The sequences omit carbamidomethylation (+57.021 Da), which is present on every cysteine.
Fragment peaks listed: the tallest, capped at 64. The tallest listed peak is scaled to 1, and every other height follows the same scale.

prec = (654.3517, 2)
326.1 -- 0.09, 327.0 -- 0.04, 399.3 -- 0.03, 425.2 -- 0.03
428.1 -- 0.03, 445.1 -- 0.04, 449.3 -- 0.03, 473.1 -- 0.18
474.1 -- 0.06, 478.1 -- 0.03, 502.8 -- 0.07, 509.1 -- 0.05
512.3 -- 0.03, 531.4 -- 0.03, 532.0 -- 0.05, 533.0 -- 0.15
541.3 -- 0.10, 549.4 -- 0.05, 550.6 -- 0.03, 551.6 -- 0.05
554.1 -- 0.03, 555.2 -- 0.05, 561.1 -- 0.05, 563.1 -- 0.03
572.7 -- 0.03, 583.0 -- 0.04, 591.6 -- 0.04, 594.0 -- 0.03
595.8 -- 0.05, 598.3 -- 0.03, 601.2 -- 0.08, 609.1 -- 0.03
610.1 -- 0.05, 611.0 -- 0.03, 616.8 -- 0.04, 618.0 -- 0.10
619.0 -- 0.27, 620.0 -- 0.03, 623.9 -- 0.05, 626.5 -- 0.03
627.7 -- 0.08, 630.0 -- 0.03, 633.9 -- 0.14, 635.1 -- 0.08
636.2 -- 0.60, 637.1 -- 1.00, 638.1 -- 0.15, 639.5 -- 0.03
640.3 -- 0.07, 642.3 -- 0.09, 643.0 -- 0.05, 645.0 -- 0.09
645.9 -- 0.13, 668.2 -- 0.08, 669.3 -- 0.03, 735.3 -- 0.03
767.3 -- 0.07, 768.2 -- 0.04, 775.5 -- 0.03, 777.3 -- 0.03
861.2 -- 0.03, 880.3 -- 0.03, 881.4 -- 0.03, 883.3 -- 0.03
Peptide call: GLEQLVNEGLVH, high, 90%
Monoisotopic mass: 1306.6881 Da | Precursor mass error: +0.6 ppm | Bonds covered: 4 of 11 | Source protein: Aminotransferase class I/classII large domain-containing protein (KP509_22G058700, A0A8T2S8H6) | Precursor neutral mass: 1306.689 Da | Order not shown by the fragments: G1-Q4, N7-E8, G9-H12
Ions assigned:
425.2 → y4
428.1 → b4
541.3 → b5
640.3 → b6
668.2 → y6
669.3 → y6 iso1
767.3 → y7
768.2 → y7 iso1
880.3 → y8
883.3 → b8

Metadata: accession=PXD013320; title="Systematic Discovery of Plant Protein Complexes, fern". The biological material was derived from Ceratopteris richardii. The sample: run type: fraction series; material: frond extract; extract: native extract, size exclusion chromatography. Digest: trypsin. Mass spectrometer used: Orbitrap Fusion. Fragment masses are of low resolution, good to about 0.5 m/z.